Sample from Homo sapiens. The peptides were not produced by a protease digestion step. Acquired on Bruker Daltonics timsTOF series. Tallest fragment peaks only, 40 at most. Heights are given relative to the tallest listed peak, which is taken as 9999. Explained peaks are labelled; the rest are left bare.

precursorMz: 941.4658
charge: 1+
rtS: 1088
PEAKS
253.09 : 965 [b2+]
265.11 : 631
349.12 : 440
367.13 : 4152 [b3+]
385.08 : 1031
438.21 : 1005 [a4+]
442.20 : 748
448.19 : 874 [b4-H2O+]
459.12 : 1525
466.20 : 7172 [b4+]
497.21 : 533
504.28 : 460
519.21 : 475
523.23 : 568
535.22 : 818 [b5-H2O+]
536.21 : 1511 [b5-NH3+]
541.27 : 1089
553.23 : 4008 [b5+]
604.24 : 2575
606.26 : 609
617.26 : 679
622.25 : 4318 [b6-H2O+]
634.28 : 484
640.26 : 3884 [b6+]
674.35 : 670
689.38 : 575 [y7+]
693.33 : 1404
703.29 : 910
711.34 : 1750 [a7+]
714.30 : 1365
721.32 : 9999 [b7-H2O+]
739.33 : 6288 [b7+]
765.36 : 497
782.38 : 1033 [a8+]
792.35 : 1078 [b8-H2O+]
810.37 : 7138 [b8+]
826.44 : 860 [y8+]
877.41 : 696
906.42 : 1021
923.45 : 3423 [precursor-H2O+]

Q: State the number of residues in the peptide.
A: 9 amino acid residues.

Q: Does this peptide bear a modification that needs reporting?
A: No modification to report.

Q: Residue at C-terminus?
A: Leucine or isoleucine, i.e. L/I.

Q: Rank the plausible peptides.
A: DHNVSSVAI (0.99)

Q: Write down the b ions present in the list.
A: b2, b3, b4, b5, b6, b7 and b8.

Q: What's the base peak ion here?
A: You are looking at b7-H2O+ at m/z 721.32, which corresponds to the first 7 residues (DHNVSSV), charge 1+ after loss of water.

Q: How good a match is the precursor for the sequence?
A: The theoretical value, m/z 941.4687, yields a relative error of -3.1 ppm.